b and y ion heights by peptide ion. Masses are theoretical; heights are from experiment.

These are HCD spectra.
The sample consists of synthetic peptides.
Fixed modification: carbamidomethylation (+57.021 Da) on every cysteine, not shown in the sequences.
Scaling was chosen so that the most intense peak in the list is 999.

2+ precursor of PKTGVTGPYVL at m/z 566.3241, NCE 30
(132.102 | 280) [y1]
(226.155 | 210) [b2]
(231.170 | 400) [y2]
(327.203 | 30) [b3]
(369.711 | 150) [b8(2+)]
(384.224 | 20) [b4]
(451.243 | 450) [b9(2+)]
(483.293 | 180) [b5]
(491.286 | 60) [y4]
(500.777 | 250) [b10(2+)]
(548.308 | 30) [y5]
(584.340 | 140) [b6]
(641.362 | 130) [b7]
(649.356 | 40) [y6]
(738.414 | 30) [b8]
(805.445 | 10) [y8]
(901.478 | 999) [b9]
(906.493 | 20) [y9]
(1000.546 | 270) [b10]
(1034.588 | 20) [y10]

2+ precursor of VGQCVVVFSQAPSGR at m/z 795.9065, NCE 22
(175.119 | 20) [y1]
(232.140 | 30) [y2]
(285.156 | 140) [b3]
(319.172 | 20) [y3]
(416.225 | 839) [y4]
(445.186 | 170) [b4]
(487.262 | 390) [y5]
(544.255 | 460) [b5]
(615.321 | 240) [y6]
(643.323 | 559) [b6]
(653.832 | 60) [y12(2+)]
(702.353 | 639) [y7]
(717.862 | 140) [y13(2+)]
(742.392 | 480) [b7]
(746.372 | 40) [y14(2+)]
(849.421 | 999) [y8]
(889.460 | 290) [b8]
(948.490 | 889) [y9]
(976.492 | 80) [b9]
(1047.558 | 769) [y10]
(1104.551 | 140) [b10]
(1146.627 | 190) [y11]
(1175.588 | 410) [b11]
(1306.657 | 180) [y12]
(1359.673 | 10) [b13]
(1416.694 | 10) [b14]

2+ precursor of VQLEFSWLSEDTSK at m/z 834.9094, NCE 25
(147.113 | 30) [y1]
(228.134 | 999) [b2]
(234.145 | 40) [y2]
(335.193 | 50) [y3]
(341.218 | 260) [b3]
(450.219 | 90) [y4]
(470.261 | 200) [b4]
(579.262 | 100) [y5]
(617.329 | 70) [b5]
(666.294 | 390) [y6]
(704.361 | 30) [b6]
(721.346 | 70) [y12(2+)]
(779.378 | 280) [y7]
(785.375 | 40) [y13(2+)]
(890.441 | 50) [b7]
(965.457 | 300) [y8]
(1003.525 | 50) [b8]
(1052.490 | 589) [y9]
(1199.558 | 649) [y10]
(1328.600 | 450) [y11]
(1441.685 | 939) [y12]